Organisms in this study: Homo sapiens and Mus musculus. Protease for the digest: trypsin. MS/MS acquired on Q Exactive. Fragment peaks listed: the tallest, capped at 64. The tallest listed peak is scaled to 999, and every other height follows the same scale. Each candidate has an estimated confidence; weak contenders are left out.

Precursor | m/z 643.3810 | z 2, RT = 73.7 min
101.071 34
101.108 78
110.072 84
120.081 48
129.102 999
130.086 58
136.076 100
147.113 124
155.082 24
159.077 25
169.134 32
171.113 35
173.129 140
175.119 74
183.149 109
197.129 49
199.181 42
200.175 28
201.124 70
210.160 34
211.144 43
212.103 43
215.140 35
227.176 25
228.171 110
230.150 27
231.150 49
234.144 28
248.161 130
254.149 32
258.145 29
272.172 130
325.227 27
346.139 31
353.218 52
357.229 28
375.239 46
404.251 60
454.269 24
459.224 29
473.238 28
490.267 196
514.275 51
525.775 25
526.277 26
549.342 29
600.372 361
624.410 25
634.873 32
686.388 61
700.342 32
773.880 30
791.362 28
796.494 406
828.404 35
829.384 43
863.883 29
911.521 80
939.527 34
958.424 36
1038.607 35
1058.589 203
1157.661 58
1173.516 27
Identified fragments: 147.113 is y1, 248.161 is y2, 404.251 is y4, 600.372 is y6, 796.494 is y8, 911.521 is y9, 1058.589 is y10, 1157.661 is y11, 228.171 is b2, 375.239 is b3, 490.267 is b4, 686.388 is b6, 939.527 is b9, 1038.607 is b10, 129.102 is y1-H2O, 130.086 is y1-NH3, 230.150 is y2-H2O, 210.160 is b2-H2O, 211.144 is b2-NH3, 357.229 is b3-H2O, 473.238 is b4-NH3, 101.108 is a1, 200.175 is a2, 169.134 is internal PV-CO, 173.129 is internal VT-CO, 197.129 is internal PV, 201.124 is internal VT, 254.149 is internal PVG, 258.145 is internal GVT, 353.218 is internal VPVG, 454.269 is internal PVGVT, 459.224 is internal VFDP, 549.342 is internal PVPVGV, 120.081 is imm F
Match: KVFDPVPVGVTK (almost certain)
Mods: none
Calculated monoisotopic mass: 1284.7442 Da
Precursor error: +2.5 ppm
Share of listed intensity explained: 74%
Cleavages seen: 9 of 11
Protein: ATP-dependent RNA helicase A (DHX9, Q08211)
Species: Homo sapiens
Precursor neutral mass: 1284.747 Da
Residues the ladder does not order: P5-V6, P7-V8